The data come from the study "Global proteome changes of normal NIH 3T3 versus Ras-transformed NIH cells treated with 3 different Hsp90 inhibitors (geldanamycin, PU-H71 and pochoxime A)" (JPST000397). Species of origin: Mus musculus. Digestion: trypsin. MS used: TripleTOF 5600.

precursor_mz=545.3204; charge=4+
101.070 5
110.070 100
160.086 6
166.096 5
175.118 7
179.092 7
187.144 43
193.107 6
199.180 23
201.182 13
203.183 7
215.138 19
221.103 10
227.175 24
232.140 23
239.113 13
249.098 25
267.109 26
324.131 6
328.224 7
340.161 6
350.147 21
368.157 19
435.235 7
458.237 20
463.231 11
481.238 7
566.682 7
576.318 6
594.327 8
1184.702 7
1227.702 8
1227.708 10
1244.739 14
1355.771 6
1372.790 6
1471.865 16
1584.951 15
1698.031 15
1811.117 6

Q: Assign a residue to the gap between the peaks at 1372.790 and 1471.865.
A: The spacing of 99.075 matches valine (V), whose residue mass is 99.068.

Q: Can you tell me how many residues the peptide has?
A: It has 16 residues.

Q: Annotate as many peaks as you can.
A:
H immonium: 110.070
internal TI-CO: 187.144
b2: 267.109
b2-H2O: 249.098
internal IL: 227.175
internal IL-CO: 199.180
y2: 232.140
b3-H2O: 350.147
y4: 458.237
internal TI: 215.138
b3: 368.157
y10: 1471.865
y12: 1698.031
y11: 1584.951
y8: 1244.739
a2: 239.113
b4-H2O: 463.231
y8-NH3: 1227.708
b5: 594.327
internal TIL: 328.224
b4: 481.238
y1: 175.118
y12^3+: 566.682
y9: 1372.790
b5-H2O: 576.318
y9-NH3: 1355.771
a3: 340.161
y13: 1811.117
Q immonium: 101.070

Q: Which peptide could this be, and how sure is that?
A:
  [Acetyl]-SHTILLVQPTK[iTRAQ8plex]RPEGR: 0.99

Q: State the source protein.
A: Enhancer of rudimentary homolog (Erh, P84089), residues 2 to 17.

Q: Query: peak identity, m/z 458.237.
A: The ion at m/z 458.237 is y4, corresponding to the last 4 residues (PEGR), charge 1+.

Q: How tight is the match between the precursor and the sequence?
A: Taking 545.3220 as the calculated m/z, the error equals -2.9 ppm.

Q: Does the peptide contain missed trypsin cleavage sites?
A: Count: 1. Location: after K11.